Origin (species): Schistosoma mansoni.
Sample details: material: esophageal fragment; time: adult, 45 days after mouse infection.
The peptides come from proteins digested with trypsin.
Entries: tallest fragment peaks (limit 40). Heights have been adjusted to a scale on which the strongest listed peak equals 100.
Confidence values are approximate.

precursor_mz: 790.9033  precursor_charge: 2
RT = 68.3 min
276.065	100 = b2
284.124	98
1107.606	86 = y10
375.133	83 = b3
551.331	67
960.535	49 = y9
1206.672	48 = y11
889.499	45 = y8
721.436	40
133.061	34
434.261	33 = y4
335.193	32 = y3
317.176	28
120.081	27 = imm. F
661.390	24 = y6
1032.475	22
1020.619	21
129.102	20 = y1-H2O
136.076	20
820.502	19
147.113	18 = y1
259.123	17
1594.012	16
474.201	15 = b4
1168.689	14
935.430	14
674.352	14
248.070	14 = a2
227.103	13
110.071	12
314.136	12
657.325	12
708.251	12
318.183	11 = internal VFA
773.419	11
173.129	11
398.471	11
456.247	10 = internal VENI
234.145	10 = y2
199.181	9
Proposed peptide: DC[Carbamidomethyl]VVFAVENIVTSK
Assignment confidence: very high, 99%
Mods: carbamidomethylation on C2
Chemical formula: C69H113N17O23S
Precursor mass error: +0.3 ppm
Explained intensity: 54%
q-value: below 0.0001
Precursor neutral mass: 1579.792 Da
Residues the ladder does not order: D1-C2, V7-E8, N9-I10